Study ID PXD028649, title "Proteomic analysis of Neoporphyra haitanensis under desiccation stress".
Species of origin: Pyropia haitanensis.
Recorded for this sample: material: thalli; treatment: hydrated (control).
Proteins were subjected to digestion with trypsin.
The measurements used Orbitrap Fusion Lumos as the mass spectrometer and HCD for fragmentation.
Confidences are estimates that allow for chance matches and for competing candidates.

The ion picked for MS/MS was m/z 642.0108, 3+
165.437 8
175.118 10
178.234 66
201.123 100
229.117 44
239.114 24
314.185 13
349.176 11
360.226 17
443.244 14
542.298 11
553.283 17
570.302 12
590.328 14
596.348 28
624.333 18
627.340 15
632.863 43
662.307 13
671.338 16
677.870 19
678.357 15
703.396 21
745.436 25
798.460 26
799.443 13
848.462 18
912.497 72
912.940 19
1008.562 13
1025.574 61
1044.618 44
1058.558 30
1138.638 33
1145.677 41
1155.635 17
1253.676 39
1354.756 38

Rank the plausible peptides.
VEGGNLTDIINTTHVNVK
How sure: high

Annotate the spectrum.
201.12 -> a2; 229.12 -> b2; 239.11 -> internal TH; 360.23 -> y3; 596.35 -> y5; 627.34 -> y11(2+); 671.34 -> b7; 677.87 -> y12(2+); 798.46 -> y7; 848.46 -> y16(2+); 912.50 -> y8; 1008.56 -> y9-NH3; 1025.57 -> y9; 1138.64 -> y10; 1253.68 -> y11; 1354.76 -> y12

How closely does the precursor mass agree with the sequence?
The mass error is +2.3 ppm, as the calculated m/z is 642.0093.

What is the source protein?
Glycerol-3-phosphate dehydrogenase [NAD(+)] (T1UMM2), residues 64 to 81.